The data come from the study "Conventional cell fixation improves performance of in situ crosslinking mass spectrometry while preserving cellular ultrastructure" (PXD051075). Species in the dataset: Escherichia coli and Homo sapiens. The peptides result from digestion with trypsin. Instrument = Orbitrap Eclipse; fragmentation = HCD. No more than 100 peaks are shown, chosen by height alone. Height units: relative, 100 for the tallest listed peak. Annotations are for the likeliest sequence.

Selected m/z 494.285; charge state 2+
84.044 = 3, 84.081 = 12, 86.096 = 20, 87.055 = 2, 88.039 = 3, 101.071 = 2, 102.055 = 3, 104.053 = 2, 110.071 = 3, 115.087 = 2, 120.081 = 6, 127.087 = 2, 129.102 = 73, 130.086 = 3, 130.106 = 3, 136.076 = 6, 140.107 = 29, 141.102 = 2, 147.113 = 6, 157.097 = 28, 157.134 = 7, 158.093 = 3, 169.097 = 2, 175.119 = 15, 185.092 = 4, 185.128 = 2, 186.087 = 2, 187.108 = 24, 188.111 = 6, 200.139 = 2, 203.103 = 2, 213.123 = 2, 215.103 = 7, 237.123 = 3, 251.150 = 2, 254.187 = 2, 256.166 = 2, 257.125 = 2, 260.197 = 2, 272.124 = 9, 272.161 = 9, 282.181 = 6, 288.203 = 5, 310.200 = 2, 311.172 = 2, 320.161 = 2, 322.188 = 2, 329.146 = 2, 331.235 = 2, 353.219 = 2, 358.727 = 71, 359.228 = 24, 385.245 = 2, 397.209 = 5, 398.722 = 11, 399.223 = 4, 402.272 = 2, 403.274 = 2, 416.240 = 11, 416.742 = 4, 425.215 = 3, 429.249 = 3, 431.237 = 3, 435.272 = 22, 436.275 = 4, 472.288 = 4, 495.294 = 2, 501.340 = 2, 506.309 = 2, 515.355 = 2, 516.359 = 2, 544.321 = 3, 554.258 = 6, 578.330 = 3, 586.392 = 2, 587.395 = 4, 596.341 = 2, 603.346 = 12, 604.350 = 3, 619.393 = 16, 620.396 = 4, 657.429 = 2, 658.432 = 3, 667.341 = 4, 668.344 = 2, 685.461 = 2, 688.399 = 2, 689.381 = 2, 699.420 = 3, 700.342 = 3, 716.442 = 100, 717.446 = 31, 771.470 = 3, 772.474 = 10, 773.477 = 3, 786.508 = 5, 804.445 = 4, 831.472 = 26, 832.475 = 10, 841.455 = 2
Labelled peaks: y1+ +R (175.12) | y2+ +L (288.20) | y3+ +F (435.27) | y4+ +K[+56.0262] (619.39) | y4++ (310.20) | y5+ +P (716.44) | y5++ (358.73) | y6+ +D (831.47) | y6++ (416.24) | b2+ +GV (157.10) | b3+ +D (272.12) | y1-NH3+ (158.09) | y5-NH3+ (699.42) | a2+ (129.10) | int VD-CO (187.11) | int VD (215.10) | int PK[+56.0262]-CO (254.19) | int PK[+56.0262] (282.18) | int DPK[+56.0262] (397.21) | int PK[+56.0262]F (429.25) | Imm-L/I (86.10) | Imm-D (88.04) | Imm-F (120.08) | a2+ isotope (130.11) | int VD-CO isotope (188.11) | y5++ isotope (359.23) | y6++ isotope (416.74) | y3+ isotope (436.28) | y4+ isotope (620.40) | y5+ isotope (717.45) | y6+ isotope (832.48)
Match: GVDPK[+56.0262]FLR, 90%
Modified residues: propionylation on K5 | Chemical formula: C46H74N12O12 | Intensity explained: 68% | Backbone bonds with an ion: 6 of 7 | From protein: Large ribosomal subunit protein eL29 (RPL29, P47914) | Measured neutral mass: 986.555 Da | Stretches of unproven order: G1-V2